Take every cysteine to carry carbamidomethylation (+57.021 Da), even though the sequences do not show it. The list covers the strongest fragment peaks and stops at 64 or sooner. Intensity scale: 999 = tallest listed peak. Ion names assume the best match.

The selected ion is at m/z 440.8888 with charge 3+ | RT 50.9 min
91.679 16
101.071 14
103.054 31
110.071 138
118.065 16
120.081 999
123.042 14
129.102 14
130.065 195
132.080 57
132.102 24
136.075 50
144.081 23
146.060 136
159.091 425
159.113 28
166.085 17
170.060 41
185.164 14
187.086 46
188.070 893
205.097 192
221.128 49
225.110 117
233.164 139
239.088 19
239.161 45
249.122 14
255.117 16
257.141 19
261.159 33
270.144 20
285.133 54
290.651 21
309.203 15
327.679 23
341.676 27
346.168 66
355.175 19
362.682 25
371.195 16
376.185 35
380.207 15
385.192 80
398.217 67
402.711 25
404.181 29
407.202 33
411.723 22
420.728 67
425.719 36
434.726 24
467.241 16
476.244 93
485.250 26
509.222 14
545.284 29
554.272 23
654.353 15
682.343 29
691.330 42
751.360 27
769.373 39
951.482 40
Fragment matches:
205.097  y1
261.159  b2
398.217  b3
545.284  b4
682.343  b5
341.676  b5^2+
769.373  b6
385.192  b6^2+
434.726  b7^2+
485.250  b8^2+
187.086  y1-18
380.207  b3-18
751.360  b6-18
376.185  b6-18^2+
425.719  b7-18^2+
951.482  b8-18
476.244  b8-18^2+
233.164  a2
654.353  a5
221.128  int(TF-28)
249.122  int(TF)
257.141  int(HF-28)
285.133  int(HF)
509.222  int(HFHS)
110.071  H immonium
120.081  F immonium
159.091  W immonium
Ranking:
#1 FLHFHSVTFW (very high)
Calculated mass: 1319.6451 Da
Mass error: -0.4 ppm
Intensity explained: 55%
Termini: one end was not made by the enzyme
Order not fixed by the main ion series: F1-L2

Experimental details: Enzymatic digestion was performed using trypsin. Fragmented by HCD.